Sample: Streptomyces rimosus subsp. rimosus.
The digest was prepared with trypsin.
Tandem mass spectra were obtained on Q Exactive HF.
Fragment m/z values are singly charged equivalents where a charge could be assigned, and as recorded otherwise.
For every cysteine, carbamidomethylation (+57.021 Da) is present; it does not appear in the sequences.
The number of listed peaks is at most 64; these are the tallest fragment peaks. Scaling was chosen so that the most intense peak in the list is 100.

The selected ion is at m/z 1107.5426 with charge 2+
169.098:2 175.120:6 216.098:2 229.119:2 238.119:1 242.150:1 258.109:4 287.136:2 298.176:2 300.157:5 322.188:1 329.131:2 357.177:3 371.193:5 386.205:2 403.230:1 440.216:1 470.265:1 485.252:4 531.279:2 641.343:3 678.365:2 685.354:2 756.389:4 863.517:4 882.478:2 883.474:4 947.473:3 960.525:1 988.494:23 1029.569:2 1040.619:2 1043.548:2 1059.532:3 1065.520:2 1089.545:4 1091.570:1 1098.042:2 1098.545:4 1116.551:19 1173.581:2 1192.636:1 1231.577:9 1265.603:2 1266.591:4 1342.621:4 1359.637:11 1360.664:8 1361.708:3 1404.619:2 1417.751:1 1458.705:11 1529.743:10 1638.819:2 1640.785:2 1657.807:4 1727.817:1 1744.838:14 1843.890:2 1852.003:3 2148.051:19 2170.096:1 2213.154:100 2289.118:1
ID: LDAAVSQAVQDGAPSYGVYFR - very high
Mods: none; Precursor error: -2.1 ppm; Explained intensity: 47%; Cleavages seen: 16 of 20; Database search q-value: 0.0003; From protein: Phosphoserine phosphatase RsbP (rsbP1, A0ABY3YU87); Taxon: Streptomyces rimosus; Measured neutral mass: 2213.071 Da; Order taken from the database: L1-D2, P14-Y16, G17-V18
Peak labels:
169.098: internal AP
175.120: y1
216.098: internal SQ
229.119: b2
242.150: internal AAV
258.109: internal DAA
287.136: internal SQA
300.157: b3
322.188: y2
357.177: internal DAAV
371.193: b4
386.205: internal AVSQ
470.265: b5
485.252: y3
641.343: y5
685.354: b7
756.389: b8
988.494: y8
1059.532: y9
1098.545: b11
1116.551: y10
1231.577: y11
1342.621: y12-NH3
1359.637: y12
1458.705: y13
1529.743: y14
1640.785: y15-NH3
1657.807: y15
1727.817: y16-NH3
1744.838: y16
1843.890: y17